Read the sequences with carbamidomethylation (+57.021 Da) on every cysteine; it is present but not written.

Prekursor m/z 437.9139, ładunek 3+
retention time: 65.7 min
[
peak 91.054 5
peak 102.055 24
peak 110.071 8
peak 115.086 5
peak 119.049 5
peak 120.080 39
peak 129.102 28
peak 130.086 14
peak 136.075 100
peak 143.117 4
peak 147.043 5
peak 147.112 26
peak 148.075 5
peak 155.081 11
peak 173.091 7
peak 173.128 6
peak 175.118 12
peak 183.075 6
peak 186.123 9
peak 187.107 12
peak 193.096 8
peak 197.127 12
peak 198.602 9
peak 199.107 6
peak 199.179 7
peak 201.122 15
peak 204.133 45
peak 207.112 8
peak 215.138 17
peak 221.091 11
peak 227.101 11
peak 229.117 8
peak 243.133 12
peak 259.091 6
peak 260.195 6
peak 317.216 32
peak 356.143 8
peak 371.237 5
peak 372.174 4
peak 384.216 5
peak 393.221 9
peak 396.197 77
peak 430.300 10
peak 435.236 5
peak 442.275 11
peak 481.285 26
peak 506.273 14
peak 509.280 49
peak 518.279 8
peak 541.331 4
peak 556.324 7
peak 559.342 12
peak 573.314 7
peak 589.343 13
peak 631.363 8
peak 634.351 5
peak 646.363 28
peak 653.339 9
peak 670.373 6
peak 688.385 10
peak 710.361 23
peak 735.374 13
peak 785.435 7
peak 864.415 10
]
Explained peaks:
102.06  a1
129.10  y1-H2O
130.09  y1-NH3
147.11  y1
173.09  a2
183.08  b2-H2O
186.12  y2-H2O
187.11  y2-NH3
198.60  b4-H2O++
199.11  internal-PE-CO
204.13  y2
215.14  internal-EI-CO
227.10  internal-PE
243.13  internal-EI
259.09  internal-EE
317.22  y3
356.14  internal-PEE
372.17  internal-EEI
384.22  y7-H2O++
393.22  y7++
396.20  b4-H2O
430.30  y4
509.28  b5-H2O
541.33  y5-H2O
556.32  y10++
559.34  y5
670.37  y6-H2O
688.39  y6
735.37  b7-H2O
785.44  y7
864.42  b8-H2O
Hits:
#1 EAGRIPEEILGK	very strong, 99%
Mods: none
Calculated monoisotopic mass: 1310.7194 Da
Share of listed intensity explained: 53%
Bond coverage: 8 of 11
Source protein: Dual specificity mitogen-activated protein kinase kinase 2 (MAP2K2, A0A671WQD6)
Protein's organism: Sparus aurata

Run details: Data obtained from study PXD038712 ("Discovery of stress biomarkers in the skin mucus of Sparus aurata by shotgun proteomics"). The biological source of the sample is Sparus aurata. Sample details: material: skin mucus; treatment: hypoxia. The proteins had been digested by trypsin. Note that the instrument was Q Exactive.